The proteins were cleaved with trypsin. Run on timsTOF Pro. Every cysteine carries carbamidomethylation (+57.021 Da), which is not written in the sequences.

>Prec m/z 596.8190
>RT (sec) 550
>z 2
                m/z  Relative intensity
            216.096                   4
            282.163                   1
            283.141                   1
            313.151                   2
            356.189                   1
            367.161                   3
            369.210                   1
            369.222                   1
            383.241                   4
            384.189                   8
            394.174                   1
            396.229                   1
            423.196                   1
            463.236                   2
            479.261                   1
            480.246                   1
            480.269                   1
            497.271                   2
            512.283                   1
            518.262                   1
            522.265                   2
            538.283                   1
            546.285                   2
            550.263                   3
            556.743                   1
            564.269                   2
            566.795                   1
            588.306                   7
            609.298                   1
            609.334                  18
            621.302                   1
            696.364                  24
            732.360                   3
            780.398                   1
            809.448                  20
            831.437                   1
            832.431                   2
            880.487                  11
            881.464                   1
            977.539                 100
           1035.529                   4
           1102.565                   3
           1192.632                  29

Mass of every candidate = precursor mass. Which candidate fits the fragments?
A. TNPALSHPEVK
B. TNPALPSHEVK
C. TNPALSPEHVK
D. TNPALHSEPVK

Candidate C: TNPALSPEHVK. Matching the b and y ions to the spectrum gives 10 for A, 10 for B, 12 for C and 9 for D.

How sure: near certain
Annotated peaks:
977.54,y9
1192.63,precursor
696.36,y6
809.45,y7
609.33,y5
880.49,y8
384.19,b4
588.31,precursor-NH3²⁺
383.24,y3
216.10,b2
367.16,b4-NH3
497.27,b5
546.29,y10²⁺
313.15,b3
480.27,y9-H2O²⁺
480.25,b5-NH3
369.21,int. PALS
479.26,b5-H2O
283.14,int. NPA
396.23,y7-H2O²⁺
356.19,a4
512.28,y4